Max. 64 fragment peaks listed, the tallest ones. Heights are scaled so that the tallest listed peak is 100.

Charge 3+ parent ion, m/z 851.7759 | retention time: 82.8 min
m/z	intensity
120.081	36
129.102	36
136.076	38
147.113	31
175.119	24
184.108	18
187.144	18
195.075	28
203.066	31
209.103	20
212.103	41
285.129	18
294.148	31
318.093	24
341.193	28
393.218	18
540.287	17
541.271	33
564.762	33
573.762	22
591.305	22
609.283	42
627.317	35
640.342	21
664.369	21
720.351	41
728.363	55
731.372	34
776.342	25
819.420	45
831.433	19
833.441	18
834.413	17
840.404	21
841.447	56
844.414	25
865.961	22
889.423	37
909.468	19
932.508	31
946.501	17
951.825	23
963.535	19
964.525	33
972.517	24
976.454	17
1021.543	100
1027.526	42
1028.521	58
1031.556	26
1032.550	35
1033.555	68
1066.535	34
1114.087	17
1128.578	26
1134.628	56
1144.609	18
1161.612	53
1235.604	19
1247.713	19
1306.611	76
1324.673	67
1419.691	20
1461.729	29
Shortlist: {"HFATFGN[Deamidated]LSTSAAILGNPLVAEHGK": "fairly confident"}
Precursor error: +1.4 ppm; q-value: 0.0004; Source protein: Ba1 globin, like (hbba1, A0A8C4DPK7); Location: 42-66; Taxon: Dicentrarchus labrax; Observed mass: 2552.306 Da
Annotation: 120.081 [Imm-F]; 129.102 [y1-H2O]; 147.113 [y1]; 341.193 [y3]; 541.271 [y5]; 573.762 [b11-H2O++]; 609.283 [b12-H2O++]; 640.342 [y6]; 776.342 [b7]; 889.423 [b8]; 964.525 [y9]; 976.454 [b9]; 1021.543 [y10]; 1134.628 [y11]; 1247.713 [y12]; 1306.611 [b13]; 1419.691 [b14]

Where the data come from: Species of origin: Dicentrarchus labrax. Serum proteins run briefly into SDS-PAGE, excised as a single band, trypsin digested; peptides separated by reverse-phase nanoLC (Vanquish Neo) and analysed label-free on an Orbitrap Exploris 480. The sample: material: blood serum. For digestion, trypsin was used. Instrument for these spectra: Orbitrap Exploris 480.